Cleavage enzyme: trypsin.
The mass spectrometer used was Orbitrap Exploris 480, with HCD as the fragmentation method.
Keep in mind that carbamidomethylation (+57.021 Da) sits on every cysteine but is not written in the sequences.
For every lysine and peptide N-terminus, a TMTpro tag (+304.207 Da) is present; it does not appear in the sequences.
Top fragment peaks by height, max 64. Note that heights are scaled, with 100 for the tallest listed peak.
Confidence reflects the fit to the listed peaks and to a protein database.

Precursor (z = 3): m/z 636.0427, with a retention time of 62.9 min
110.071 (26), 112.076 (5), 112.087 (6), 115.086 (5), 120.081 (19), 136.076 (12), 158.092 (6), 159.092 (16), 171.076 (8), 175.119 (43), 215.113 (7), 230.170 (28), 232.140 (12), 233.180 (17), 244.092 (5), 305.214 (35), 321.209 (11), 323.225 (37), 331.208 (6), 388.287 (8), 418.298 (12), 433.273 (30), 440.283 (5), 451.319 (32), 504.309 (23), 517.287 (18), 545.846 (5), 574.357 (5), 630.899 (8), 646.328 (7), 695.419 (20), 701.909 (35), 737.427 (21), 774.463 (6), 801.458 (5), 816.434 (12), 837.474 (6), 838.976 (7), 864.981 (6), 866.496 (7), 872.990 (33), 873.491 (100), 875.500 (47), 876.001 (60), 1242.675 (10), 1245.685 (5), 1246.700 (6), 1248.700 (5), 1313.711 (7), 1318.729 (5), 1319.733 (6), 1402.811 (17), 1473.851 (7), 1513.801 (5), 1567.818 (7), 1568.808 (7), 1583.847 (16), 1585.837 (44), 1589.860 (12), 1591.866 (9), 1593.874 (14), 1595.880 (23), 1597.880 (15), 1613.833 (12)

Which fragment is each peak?
| m/z | ion |
|---|---|
| 175.119 | y1 +R |
| 232.140 | y2 +G |
| 331.208 | y3 +V |
| 517.287 | y4 +W |
| 646.328 | y5 +E |
| 816.434 | y7 +GL |
| 1402.811 | y10 +PGK |
| 701.909 | y10(2+) |
| 1473.851 | y11 +A |
| 737.427 | y11(2+) |
| 433.273 | b1 +Q |
| 504.309 | b2 +A |
| 545.846 | b5(2+) +PGK |
| 574.357 | b6(2+) +G |
| 630.899 | b7(2+) +L |
| 695.419 | b8(2+) +E |
| 866.496 | b11(2+) +WVG |
| 158.092 | y1-NH3 |
| 215.113 | y2-NH3 |
| 112.087 | immonium R-NH3 |
| 159.092 | immonium W |
| 305.214 | whole tag |

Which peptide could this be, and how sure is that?
* QAPGKGLEWVGR (prob. 99%)

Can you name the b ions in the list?
b1, b2, b5, b6, b7, b8 and b11.

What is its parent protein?
Immunoglobulin heavy variable 3-72 (IGHV3-72, A0A0B4J1Y9), residues 58 to 69; it is shared, with other genes numbering 1.

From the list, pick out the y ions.
y1, y2, y3, y4, y5, y7, y10 and y11.

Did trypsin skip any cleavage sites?
The peptide has 1, after K5.